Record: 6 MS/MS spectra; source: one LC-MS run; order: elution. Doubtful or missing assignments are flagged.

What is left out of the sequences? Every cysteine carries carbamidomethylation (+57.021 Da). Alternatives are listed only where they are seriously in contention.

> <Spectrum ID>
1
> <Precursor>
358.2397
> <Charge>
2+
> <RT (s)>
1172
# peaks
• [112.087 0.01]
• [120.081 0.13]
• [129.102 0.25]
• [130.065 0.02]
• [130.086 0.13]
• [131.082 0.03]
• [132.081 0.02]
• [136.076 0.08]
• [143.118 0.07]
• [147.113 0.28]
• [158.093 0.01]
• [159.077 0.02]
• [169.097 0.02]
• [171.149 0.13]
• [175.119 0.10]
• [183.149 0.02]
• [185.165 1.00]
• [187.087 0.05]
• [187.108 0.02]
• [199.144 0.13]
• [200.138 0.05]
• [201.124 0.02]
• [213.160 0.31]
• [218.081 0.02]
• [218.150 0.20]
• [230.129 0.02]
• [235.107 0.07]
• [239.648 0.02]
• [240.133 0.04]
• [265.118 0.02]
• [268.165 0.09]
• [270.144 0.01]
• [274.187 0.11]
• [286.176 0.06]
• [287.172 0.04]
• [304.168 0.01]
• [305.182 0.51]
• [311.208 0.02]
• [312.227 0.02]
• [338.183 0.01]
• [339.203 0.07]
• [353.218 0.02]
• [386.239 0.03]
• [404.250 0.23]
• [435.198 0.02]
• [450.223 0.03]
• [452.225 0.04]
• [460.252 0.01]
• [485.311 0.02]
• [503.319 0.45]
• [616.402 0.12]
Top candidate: VLVVSAK (prob. 0.99)
PTMs: none | Share of listed intensity explained: 80%
Peak assignments: 129.102: y1-H2O | 130.086: y1-NH3 | 131.082: int SA-CO | 147.113: y1 | 159.077: int SA | 169.097: int VS-H2O | 171.149: int VV-CO | 185.165: a2 | 187.108: int VS | 199.144: int VV | 200.138: y2-H2O | 201.124: y2-NH3 | 213.160: b2 | 218.150: y2 | 268.165: int VVS-H2O | 286.176: int VVS | 287.172: y3-H2O | 305.182: y3 | 312.227: b3 | 386.239: y4-H2O | 404.250: y4 | 485.311: y5-H2O | 503.319: y5 | 616.402: y6

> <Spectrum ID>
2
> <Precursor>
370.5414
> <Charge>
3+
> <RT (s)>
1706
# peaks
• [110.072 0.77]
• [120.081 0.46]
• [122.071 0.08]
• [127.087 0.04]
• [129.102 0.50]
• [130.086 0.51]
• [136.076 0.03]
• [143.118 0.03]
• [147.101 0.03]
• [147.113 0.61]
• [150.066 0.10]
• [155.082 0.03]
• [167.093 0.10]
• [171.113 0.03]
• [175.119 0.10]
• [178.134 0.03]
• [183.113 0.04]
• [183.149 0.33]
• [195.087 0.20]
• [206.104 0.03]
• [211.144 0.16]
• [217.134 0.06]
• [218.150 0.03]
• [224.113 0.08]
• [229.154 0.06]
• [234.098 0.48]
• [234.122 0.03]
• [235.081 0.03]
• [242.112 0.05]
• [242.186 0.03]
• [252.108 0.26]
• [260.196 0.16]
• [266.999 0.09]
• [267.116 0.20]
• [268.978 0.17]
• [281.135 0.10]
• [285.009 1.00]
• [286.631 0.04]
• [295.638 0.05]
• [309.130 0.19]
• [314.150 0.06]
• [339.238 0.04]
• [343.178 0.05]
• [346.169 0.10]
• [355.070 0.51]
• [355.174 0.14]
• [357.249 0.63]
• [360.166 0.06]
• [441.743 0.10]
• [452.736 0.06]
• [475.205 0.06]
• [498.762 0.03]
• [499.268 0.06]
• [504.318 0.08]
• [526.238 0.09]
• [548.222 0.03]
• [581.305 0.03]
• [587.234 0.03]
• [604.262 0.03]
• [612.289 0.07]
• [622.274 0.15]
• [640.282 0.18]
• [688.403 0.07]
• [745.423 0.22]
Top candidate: LGGHGPSFPLK (prob. 0.99)
PTMs: none | Share of listed intensity explained: 47%
Peak assignments: 110.072: Imm-H | 120.081: Imm-F | 129.102: y1-H2O | 130.086: y1-NH3 | 143.118: a2 | 147.113: y1 | 171.113: b2 | 242.112: int GPS | 242.186: y2-H2O | 252.108: int GGH | 260.196: y2 | 309.130: int GGHG | 339.238: y3-H2O | 357.249: y3 | 441.743: y8^2 | 498.762: y10^2 | 504.318: y4 | 688.403: y6 | 745.423: y7

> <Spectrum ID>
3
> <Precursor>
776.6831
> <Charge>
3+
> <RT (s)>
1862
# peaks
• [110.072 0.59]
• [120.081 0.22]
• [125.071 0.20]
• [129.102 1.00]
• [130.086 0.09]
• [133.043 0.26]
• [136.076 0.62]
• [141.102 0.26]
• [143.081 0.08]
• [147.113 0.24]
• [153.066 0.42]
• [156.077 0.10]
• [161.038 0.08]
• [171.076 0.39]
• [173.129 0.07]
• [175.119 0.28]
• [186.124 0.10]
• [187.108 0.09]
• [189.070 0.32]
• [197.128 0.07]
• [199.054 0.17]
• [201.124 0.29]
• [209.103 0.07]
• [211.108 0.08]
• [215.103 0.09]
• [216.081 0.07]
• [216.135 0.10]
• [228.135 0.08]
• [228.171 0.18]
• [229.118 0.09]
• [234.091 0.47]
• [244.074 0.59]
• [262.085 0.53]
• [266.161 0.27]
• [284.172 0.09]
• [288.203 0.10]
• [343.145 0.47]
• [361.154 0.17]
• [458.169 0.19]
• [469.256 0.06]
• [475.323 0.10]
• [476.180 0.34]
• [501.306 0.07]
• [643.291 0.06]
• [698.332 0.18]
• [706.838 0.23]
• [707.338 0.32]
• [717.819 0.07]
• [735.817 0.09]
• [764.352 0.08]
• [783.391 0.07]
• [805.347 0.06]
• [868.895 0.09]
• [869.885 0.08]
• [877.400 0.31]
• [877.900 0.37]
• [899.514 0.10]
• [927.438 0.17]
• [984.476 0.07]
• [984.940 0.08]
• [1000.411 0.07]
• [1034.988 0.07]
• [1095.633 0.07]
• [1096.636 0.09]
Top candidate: CTVDVPEDLREACANENAHK (prob. 0.90)
PTMs: only the fixed ones | Share of listed intensity explained: 54%
Peak assignments: 110.072: Imm-H | 129.102: y1-H2O | 130.086: y1-NH3 | 133.043: a1 | 147.113: y1 | 234.091: a2 | 244.074: b2-H2O | 262.085: b2 | 266.161: y2-H2O | 284.172: y2 | 343.145: b3-H2O | 361.154: b3 | 458.169: b4-H2O | 469.256: y4 | 476.180: b4 | 698.332: y12-NH3^2 | 706.838: y12^2 | 707.338: y12^2 M+1 | 764.352: y13^2 | 868.895: y15-NH3^2 | 877.400: y15^2 | 877.900: y15^2 M+1

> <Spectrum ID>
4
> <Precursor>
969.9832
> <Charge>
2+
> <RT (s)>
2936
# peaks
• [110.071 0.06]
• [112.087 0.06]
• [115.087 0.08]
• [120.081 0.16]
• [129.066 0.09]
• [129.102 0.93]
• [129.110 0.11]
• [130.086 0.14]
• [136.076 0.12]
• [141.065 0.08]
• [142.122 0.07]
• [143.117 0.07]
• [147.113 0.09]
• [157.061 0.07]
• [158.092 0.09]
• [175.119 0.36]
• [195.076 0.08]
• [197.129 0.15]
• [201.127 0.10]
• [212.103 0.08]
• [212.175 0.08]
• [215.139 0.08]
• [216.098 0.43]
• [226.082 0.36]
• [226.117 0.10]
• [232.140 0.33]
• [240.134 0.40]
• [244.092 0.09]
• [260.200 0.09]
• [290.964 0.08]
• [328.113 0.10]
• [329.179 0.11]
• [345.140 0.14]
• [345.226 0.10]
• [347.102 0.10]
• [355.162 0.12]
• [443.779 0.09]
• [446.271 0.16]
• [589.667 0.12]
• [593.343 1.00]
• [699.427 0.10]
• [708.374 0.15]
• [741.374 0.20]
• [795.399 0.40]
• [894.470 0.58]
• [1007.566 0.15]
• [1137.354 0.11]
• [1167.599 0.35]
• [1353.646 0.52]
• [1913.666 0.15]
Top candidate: ITNEKGECIVSDFTIGR (prob. 0.99)
PTMs: only the fixed ones | Share of listed intensity explained: 62%
Peak assignments: 112.087: Imm-R-NH3 | 120.081: Imm-F | 158.092: y1-NH3 | 175.119: y1 | 197.129: b2-H2O | 215.139: b2 | 216.098: int TN | 226.082: int NE-H2O | 232.140: y2 | 244.092: int NE | 329.179: b3 | 345.140: int TNE | 345.226: y3 | 347.102: int GEC | 446.271: y4 | 593.343: y5 | 708.374: y6 | 741.374: y13^2 | 795.399: y7 | 894.470: y8 | 1007.566: y9 | 1167.599: y10 | 1353.646: y12

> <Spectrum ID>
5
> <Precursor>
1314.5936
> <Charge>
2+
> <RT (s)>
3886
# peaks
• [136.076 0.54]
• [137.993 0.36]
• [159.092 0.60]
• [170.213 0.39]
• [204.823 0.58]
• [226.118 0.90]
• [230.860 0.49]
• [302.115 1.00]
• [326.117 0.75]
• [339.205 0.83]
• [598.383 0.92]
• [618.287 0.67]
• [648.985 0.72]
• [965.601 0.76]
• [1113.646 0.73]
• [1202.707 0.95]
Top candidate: WDCESICSTYSNLYNHPQLIK (prob. 0.60); or other (prob. 0.40)
Peak assignments: 136.076: Imm-Y | 159.092: Imm-W | 302.115: b2 | 339.205: int PQL | 598.383: y5

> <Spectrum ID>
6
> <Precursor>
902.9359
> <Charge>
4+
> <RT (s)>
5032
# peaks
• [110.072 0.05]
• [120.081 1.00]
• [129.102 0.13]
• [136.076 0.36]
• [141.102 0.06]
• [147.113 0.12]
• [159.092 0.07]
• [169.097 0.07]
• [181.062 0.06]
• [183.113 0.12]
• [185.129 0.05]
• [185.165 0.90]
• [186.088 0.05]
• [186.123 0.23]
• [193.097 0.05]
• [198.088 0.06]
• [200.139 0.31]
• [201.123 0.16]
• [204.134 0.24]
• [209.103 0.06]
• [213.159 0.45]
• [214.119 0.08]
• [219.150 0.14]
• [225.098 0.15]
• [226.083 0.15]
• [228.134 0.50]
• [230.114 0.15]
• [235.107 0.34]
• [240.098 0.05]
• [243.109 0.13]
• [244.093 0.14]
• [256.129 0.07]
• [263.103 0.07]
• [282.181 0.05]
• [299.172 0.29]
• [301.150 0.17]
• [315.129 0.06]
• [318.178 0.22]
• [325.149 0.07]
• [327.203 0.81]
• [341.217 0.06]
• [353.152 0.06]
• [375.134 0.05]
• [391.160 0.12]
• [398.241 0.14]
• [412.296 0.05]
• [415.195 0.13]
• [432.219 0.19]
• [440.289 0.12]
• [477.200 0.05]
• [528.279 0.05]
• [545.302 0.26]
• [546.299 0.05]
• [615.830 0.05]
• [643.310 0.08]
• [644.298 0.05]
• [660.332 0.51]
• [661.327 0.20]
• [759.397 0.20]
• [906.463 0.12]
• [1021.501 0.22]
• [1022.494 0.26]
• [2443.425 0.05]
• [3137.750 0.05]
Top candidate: VINLANEMFGYNGWAHSITQQNVDFVDLNNGK (prob. 0.90)
PTMs: none | Share of listed intensity explained: 85%
Peak assignments: 110.072: Imm-H | 120.081: Imm-F | 129.102: y1-H2O | 136.076: Imm-Y | 147.113: y1 | 159.092: Imm-W | 183.113: int SI-H2O | 185.129: int LA | 185.165: a2 | 186.088: int AN | 186.123: y2-H2O | 200.139: int IN-CO | 201.123: int SI | 204.134: y2 | 209.103: int AH | 213.159: b2 | 214.119: int NV | 225.098: int HS | 226.083: int NE-H2O | 228.134: int IN | 230.114: int TQ | 235.107: int DF-CO | 243.109: int QN | 244.093: int NE | 263.103: int DF | 299.172: int NLA | 301.150: y3-NH3 | 315.129: int ANE | 318.178: y3 | 327.203: b3 | 341.217: int INL | 375.134: int NEM | 415.195: y4-NH3 | 432.219: y4 | 440.289: b4 | 477.200: int DFVD | 528.279: y5-NH3 | 545.302: y5 | 643.310: y6-NH3 | 660.332: y6 | 759.397: y7 | 906.463: y8 | 1021.501: y9

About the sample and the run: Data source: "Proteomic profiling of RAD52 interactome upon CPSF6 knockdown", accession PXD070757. Sample organism: Homo sapiens. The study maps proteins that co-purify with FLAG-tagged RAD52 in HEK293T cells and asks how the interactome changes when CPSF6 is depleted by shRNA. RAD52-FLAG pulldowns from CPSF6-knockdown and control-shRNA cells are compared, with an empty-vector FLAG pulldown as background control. The sample: strain: HEK293T; material: cells; treatment: RAD52-FLAG bait; extract: anti-FLAG immunoprecipitation. Digestion: trypsin. Spectra were acquired by HCD fragmentation; the instrument was Q Exactive.